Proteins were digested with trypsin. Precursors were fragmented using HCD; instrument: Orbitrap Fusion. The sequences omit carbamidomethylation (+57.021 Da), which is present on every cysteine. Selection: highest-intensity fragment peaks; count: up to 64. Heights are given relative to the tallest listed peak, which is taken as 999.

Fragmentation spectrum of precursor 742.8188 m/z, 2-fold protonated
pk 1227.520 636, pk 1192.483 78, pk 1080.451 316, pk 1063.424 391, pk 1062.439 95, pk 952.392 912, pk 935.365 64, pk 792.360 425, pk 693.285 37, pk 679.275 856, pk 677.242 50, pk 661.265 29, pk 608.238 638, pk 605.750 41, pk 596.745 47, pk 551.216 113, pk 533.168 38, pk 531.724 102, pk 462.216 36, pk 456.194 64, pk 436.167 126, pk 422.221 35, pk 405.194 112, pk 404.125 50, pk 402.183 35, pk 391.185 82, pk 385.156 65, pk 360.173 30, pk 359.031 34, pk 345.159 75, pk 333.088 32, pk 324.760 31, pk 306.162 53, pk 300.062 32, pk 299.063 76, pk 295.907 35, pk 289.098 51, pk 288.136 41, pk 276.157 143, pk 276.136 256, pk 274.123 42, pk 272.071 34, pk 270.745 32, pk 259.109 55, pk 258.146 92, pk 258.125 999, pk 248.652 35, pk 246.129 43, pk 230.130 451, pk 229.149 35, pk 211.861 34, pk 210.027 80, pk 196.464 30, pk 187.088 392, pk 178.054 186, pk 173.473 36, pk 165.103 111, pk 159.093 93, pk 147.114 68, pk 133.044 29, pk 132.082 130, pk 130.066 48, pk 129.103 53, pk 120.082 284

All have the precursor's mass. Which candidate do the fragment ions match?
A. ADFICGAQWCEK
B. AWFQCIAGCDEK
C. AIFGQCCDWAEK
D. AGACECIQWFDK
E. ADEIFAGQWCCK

Candidate B, AWFQCIAGCDEK. The matched b and y ions number 2 for A, 13 for B, 2 for C, 1 for D and 1 for E.

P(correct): 0.99
Fragment assignments: 147.114 -> y1, 276.157 -> y2, 391.185 -> y3, 551.216 -> y4, 608.238 -> y5, 679.275 -> y6, 792.360 -> y7, 952.392 -> y8, 1080.451 -> y9, 1227.520 -> y10, 258.125 -> b2, 405.194 -> b3, 693.285 -> b5, 129.103 -> y1-H2O, 258.146 -> y2-H2O, 661.265 -> y6-H2O, 935.365 -> y8-NH3, 1062.439 -> y9-H2O, 1063.424 -> y9-NH3, 531.724 -> y9-H2O²⁺, 605.750 -> y10-NH3²⁺, 230.130 -> a2, 246.129 -> internal-CI-CO, 274.123 -> internal-CI, 276.136 -> internal-FQ, 289.098 -> internal-QC, 333.088 -> internal-GCD, 345.159 -> internal-CIA, 402.183 -> internal-QCI, 404.125 -> internal-AGCD, 436.167 -> internal-FQC, 462.216 -> internal-WFQ, 120.082 -> imm F, 133.044 -> imm C(cam), 159.093 -> imm W